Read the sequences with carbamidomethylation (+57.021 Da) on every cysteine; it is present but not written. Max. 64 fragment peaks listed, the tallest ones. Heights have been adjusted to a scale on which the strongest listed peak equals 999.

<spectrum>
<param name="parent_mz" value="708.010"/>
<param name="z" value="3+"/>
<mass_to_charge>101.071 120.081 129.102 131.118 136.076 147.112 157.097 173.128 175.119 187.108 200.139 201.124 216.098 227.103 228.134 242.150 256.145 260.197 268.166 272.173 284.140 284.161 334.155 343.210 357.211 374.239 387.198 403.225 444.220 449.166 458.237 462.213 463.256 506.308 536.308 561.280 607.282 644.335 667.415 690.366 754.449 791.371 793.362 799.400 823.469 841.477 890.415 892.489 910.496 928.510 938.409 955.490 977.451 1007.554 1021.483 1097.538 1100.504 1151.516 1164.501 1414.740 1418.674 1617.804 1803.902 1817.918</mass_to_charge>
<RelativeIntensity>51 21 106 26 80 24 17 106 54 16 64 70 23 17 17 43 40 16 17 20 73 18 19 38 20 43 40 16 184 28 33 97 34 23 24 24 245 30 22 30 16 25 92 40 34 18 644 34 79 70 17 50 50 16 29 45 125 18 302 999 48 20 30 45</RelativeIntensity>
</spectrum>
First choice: LQTTVTVSQPEM(+15.99)M(+15.99)SVDAPR [high]
Modified residues: oxidation on M12 and oxidation on M13; Explained intensity: 30%; Bonds covered: 10 of 18; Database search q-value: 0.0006; Measured neutral mass: 2121.008 Da; Order taken from the database: L1-Q2, T4-Q9, P10-E11, S14-V15
Ions assigned: 101.071 (immonium Q), 175.119 (y1), 242.150 (b2), 272.173 (y2), 343.210 (y3), 449.166 (M(+15.99)SVD internal), 458.237 (y4), 644.335 (y6), 791.371 (y7), 890.415 (y16 2+), 938.409 (y8), 1100.504 (y10-CH4SO), 1164.501 (y10)

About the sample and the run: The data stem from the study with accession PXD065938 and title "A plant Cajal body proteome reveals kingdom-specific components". The sample originates from Nicotiana benthamiana. Sample details: material: leaf nuclear fractions and isolated Cajal bodies; extract: fluorescence-activated sorted nuclei and particles, crosslink reversed; method: label-free, Orbitrap Exploris 480, top20 HCD; pooled peak list. Proteins were subjected to digestion with trypsin. These are deconvoluted peaks, so an ion of higher charge, the precursor included, can appear at its 1+ m/z.